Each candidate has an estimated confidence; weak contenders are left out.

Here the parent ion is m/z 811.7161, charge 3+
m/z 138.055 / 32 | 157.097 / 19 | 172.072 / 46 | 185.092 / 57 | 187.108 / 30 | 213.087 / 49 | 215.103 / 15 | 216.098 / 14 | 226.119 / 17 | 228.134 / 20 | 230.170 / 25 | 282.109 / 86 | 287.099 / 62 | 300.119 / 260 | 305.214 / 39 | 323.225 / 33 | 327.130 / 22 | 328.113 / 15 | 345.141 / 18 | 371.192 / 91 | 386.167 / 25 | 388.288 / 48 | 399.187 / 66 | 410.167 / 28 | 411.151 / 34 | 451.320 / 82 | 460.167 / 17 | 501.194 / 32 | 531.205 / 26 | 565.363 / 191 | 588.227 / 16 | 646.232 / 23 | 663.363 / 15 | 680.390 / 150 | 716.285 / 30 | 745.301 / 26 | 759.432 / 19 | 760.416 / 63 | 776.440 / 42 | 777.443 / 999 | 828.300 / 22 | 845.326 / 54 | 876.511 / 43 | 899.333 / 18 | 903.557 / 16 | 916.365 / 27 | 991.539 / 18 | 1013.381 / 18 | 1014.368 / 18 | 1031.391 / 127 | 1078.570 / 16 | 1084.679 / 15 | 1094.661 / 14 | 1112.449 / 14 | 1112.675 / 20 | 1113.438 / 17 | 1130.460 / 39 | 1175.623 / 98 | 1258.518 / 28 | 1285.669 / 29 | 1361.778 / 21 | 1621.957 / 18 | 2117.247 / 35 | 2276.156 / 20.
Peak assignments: 157.097 = int PS-28, 172.072 = b2, 185.092 = int PS, 187.108 = int DV-28, 213.087 = int PD, 215.103 = int DV, 216.098 = int SQ, 226.119 = int QP, 228.134 = int VQ, 282.109 = int PSD-18, 287.099 = b3, 300.119 = int PSD, 305.214 = tag ion, 327.130 = int PDN, 345.141 = int SQE, 386.167 = b4, 399.187 = int PSDV, 451.320 = y1, 460.167 = int DSQE, 501.194 = b5, 565.363 = y2, 588.227 = b6, 663.363 = y3-17, 680.390 = y3, 716.285 = b7, 759.432 = y4-18, 760.416 = y4-17, 777.443 = y4, 828.300 = b8-17, 845.326 = b8, 876.511 = y5, 899.333 = b9-17, 916.365 = b9, 991.539 = y6, 1013.381 = b10-18, 1014.368 = b10-17, 1031.391 = b10, 1078.570 = y7, 1112.449 = b11-18, 1113.438 = b11-17, 1130.460 = b11, 1175.623 = y8, 1258.518 = b12, 1285.669 = y9-18
Top hit: NGDVDSQEADVQPSDVPDNK(tmtpro)
Reliability: almost certain
Next best: -
Formula: C93[13C]7H158N26[15N]2O42
Intensity explained: 84%
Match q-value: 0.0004
Protein: Rho GTPase-activating protein 21 (Arhgap21, A0A8I6GDA1)
Protein positions: 716-735
Protein's organism: Rattus norvegicus
Observed mass: 2432.126 Da
Stretches of unproven order: N1-G2

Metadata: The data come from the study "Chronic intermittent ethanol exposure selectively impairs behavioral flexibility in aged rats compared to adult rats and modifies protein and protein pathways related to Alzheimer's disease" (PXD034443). The sample material stems from Rattus norvegicus. The digest was prepared with trypsin. Spectra from Q Exactive HF.